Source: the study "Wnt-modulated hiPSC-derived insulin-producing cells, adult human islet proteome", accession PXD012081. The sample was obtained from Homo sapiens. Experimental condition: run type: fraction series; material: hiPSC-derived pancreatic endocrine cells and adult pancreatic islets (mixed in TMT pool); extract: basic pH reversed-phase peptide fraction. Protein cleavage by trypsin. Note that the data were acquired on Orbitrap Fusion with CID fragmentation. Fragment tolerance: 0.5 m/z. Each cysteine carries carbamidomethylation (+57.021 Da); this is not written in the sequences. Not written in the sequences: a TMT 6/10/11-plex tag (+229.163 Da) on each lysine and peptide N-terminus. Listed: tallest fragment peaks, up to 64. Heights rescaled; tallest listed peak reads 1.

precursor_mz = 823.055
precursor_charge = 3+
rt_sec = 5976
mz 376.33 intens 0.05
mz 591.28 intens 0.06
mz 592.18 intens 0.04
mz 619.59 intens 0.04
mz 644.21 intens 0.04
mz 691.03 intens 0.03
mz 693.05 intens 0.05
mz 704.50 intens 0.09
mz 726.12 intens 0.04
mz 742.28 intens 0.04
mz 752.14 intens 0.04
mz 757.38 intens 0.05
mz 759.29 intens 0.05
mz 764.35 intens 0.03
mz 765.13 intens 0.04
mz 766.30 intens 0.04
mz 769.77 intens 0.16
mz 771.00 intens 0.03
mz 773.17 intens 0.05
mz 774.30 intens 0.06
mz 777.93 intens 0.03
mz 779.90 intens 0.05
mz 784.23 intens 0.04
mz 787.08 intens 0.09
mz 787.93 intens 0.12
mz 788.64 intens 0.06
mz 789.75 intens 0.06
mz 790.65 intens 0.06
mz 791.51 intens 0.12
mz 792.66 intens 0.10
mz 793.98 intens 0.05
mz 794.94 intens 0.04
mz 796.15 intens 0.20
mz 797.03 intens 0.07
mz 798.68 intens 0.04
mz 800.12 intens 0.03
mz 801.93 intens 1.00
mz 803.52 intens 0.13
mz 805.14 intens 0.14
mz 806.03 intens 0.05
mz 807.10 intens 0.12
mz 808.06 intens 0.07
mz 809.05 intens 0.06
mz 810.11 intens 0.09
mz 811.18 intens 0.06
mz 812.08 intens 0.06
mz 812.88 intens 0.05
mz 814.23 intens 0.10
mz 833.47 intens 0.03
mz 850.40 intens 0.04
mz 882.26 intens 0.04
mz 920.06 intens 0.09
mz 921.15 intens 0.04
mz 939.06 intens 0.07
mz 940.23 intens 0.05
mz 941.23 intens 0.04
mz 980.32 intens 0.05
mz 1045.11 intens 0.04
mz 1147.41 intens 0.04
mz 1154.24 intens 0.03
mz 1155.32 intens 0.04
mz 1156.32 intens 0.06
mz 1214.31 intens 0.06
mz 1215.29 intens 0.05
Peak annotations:
| m/z | ion |
|---|---|
| 591.28 | y4 |
| 704.50 | y5 +I |
| 803.52 | y6 +V |
| 693.05 | y11++ |
| 791.51 | b5 |
| 939.06 | b14++ |
Proposed sequence: EADVM[+15.9949]EYAVNCHVITWER
Est. probability: 99%
Other possibilities: none
Modified residues: oxidation on M5 | Calculated monoisotopic mass: 2466.1511 Da | Backbone bonds with an ion: 5 of 17 | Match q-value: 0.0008 | Source protein: Phosphatidylserine synthase 1 (PTDSS1, P48651) | Organism: Homo sapiens | Observed mass: 2466.143 Da | Residues whose order the peaks leave open: E1-M5, E6-Y7, A8-H12, T15-R18